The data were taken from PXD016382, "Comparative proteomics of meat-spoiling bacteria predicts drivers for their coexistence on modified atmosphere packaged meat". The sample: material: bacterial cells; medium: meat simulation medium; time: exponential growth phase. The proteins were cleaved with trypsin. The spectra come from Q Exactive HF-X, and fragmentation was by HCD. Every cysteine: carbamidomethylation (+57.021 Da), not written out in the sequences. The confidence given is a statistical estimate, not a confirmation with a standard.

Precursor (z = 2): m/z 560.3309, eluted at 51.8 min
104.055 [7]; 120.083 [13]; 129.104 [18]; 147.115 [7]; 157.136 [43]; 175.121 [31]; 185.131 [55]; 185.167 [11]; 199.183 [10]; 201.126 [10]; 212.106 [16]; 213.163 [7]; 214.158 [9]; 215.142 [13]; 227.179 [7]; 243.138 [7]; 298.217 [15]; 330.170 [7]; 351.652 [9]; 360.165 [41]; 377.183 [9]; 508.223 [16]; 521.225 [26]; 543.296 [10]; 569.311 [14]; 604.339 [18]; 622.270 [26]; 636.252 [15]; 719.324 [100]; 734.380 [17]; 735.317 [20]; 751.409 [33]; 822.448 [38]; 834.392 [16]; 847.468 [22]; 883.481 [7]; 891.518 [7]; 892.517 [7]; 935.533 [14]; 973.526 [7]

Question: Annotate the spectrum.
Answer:
147.115 → y1
604.339 → y6
751.409 → y7
822.448 → y8
935.533 → y9
185.131 → b2
298.217 → b3
129.104 → y1-H2O
201.126 → y2-NH3
734.380 → y7-NH3
157.136 → a2
330.170 → internal-TDI
120.083 → immonium F

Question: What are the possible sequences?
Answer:
1) LAIAFGTDIAK: 99%

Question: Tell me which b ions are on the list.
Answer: b2 and b3.

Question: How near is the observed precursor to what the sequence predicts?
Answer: m/z calculated: 560.3241. Resulting error: +12.2 ppm.

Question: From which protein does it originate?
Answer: SAM-dependent methyltransferase (CNY62_08120, A0A1D2LX68, Brochothrix thermosphacta), residues 122 to 132; the same sequence is also encoded elsewhere (other genes: 1).